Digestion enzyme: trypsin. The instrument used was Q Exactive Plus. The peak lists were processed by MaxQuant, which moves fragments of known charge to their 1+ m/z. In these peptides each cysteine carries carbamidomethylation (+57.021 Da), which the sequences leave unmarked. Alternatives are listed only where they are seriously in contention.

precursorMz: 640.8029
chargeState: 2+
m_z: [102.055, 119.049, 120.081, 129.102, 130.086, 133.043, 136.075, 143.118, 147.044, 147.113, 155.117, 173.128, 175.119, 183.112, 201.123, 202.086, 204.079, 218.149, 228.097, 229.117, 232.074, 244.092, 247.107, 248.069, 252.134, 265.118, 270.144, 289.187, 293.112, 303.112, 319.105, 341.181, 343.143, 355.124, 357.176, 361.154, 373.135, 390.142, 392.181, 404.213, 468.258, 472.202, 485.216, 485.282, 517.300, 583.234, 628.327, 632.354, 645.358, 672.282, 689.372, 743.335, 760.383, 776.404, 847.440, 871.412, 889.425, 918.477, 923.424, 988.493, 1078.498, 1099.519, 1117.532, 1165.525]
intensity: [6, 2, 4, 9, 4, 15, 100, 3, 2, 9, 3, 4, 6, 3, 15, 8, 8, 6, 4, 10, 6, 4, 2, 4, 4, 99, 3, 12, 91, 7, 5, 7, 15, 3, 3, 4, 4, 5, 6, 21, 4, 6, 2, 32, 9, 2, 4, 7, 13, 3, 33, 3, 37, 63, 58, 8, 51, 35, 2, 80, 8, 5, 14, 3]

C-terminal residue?
The residue is lysine (K).

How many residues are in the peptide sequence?
Residues: 11.

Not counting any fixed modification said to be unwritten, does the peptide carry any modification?
The answer is no.

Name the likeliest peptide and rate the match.
YEVEDQIDAAK (secure)

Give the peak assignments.
147.113 = y1, 218.149 = y2, 289.187 = y3, 404.213 = y4, 517.300 = y5, 645.358 = y6, 760.383 = y7, 889.425 = y8, 988.493 = y9, 1117.532 = y10, 293.112 = b2, 392.181 = b3, 129.102 = y1-H2O, 130.086 = y1-NH3, 201.123 = y2-NH3, 628.327 = y6-NH3, 871.412 = y8-H2O, 1099.519 = y10-H2O, 265.118 = a2, 229.117 = internal EV, 244.092 = internal DQ, 355.124 = internal EDQ-H2O, 357.176 = internal DQI, 373.135 = internal EDQ, 472.202 = internal VEDQ, 102.055 = imm. E, 136.075 = imm. Y

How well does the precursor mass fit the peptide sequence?
-1.5 ppm, based on a calculated m/z of 640.8039.

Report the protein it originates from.
Dipeptidyl-peptidase-4 (SAMN05444388_101522, A0A1M5GQZ5), residues 564 to 574.

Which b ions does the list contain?
b2 and b3.

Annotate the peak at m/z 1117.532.
m/z 1117.532 is identified as y10, representing the last 10 residues (EVEDQIDAAK), charge 1+.